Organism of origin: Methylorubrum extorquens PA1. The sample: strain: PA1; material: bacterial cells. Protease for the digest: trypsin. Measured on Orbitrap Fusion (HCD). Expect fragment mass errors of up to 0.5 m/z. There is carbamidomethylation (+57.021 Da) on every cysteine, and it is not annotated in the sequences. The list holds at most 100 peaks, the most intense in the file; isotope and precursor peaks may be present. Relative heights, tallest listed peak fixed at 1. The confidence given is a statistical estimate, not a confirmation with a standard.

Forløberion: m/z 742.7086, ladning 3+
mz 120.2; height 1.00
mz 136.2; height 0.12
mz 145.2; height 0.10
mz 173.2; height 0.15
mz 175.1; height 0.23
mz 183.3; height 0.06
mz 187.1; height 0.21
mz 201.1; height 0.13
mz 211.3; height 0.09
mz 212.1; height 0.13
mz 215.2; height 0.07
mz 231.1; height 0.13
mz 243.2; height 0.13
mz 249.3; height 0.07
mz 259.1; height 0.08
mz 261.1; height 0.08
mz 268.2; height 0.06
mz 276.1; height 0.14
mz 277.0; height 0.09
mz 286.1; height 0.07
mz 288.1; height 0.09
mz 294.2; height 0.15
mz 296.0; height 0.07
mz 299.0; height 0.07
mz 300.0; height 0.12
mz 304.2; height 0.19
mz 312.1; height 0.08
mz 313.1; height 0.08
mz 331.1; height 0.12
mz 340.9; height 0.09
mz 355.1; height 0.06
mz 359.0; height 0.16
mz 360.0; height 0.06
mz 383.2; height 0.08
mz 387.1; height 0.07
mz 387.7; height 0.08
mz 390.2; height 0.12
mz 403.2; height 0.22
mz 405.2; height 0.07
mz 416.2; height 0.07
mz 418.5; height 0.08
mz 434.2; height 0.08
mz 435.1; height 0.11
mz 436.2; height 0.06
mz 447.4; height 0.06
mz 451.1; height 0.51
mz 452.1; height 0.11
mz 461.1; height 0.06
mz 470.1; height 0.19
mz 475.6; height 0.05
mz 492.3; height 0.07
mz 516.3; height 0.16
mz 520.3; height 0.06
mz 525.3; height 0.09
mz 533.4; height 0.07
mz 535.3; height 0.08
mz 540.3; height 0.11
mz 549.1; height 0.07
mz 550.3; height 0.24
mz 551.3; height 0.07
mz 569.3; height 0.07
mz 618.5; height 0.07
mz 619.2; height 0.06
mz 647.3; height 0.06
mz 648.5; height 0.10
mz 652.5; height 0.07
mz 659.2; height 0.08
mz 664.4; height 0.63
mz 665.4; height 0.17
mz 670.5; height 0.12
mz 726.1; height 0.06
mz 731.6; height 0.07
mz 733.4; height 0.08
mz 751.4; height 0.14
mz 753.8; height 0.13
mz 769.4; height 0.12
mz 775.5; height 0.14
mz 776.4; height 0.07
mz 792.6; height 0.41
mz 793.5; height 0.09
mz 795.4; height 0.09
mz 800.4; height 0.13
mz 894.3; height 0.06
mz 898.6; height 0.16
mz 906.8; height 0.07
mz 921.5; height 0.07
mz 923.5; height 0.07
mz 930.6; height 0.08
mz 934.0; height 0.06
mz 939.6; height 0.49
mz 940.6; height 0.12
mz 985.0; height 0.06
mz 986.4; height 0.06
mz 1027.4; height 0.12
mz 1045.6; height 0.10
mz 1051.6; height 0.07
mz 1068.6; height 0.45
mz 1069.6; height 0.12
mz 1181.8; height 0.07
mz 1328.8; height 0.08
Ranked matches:
  ATGEPLTVEFLEFQNVFER (0.99)
Mods: none | Elemental formula: C102H152N24O32 | Calculated mass: 2225.1004 Da | Explained intensity: 55% | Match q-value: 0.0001 | Neutral mass: 2225.104 Da
Identified fragments: 120.2 (imm(F)), 145.2 (a2), 173.2 (b2), 175.1 (y1), 212.1 (b3-H2O), 286.1 (y2-H2O), 304.2 (y2), 359.0 (b4), 360.0 (b4 isotope), 434.2 (y3-NH3), 451.1 (y3), 452.1 (y3 isotope), 533.4 (y4-NH3), 550.3 (y4), 569.3 (b6), 647.3 (y5-NH3), 664.4 (y5), 665.4 (y5 isotope), 670.5 (b7), 751.4 (b8-H2O), 769.4 (b8), 775.5 (y6-NH3), 776.4 (y6-NH3 isotope), 792.6 (y6), 793.5 (y6 isotope), 898.6 (b9), 921.5 (y7-H2O), 939.6 (y7), 940.6 (y7 isotope), 1027.4 (y17²⁺ or b10-H2O), 1045.6 (b10), 1051.6 (y8-NH3), 1068.6 (y8), 1069.6 (y8 isotope), 1181.8 (y9), 1328.8 (y10)